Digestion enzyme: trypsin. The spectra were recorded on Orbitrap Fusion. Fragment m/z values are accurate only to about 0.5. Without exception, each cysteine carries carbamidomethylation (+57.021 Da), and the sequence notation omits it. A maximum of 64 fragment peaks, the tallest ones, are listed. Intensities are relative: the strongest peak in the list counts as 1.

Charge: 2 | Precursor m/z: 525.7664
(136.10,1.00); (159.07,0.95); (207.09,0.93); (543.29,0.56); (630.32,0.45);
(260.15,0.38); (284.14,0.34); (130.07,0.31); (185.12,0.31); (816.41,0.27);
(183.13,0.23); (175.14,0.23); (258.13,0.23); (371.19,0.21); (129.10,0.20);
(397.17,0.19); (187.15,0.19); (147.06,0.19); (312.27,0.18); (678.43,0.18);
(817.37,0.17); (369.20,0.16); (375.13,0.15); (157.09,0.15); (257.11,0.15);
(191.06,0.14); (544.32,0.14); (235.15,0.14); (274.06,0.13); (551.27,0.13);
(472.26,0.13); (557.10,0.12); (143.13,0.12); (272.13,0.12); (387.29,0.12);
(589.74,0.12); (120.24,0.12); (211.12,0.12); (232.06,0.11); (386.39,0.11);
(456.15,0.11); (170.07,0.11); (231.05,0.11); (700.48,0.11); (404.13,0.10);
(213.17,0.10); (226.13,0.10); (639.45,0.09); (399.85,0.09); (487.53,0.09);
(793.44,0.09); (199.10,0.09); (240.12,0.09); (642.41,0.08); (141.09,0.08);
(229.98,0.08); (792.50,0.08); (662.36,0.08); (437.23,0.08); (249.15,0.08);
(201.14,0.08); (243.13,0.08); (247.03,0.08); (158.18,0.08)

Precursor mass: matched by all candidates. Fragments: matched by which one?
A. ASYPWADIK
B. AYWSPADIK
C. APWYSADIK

B fits best.

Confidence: 0.99
Labelled peaks: y1 147.06, y2 260.15, y3 375.13, y5 543.29, y5^2 272.13, y6 630.32, y7 816.41, b2 235.15, y1-H2O 129.10, y1-NH3 130.07, y2-NH3 243.13, a2 207.09, immonium Y 136.10, immonium W 159.07, y5 13C 544.32, y7 13C 817.37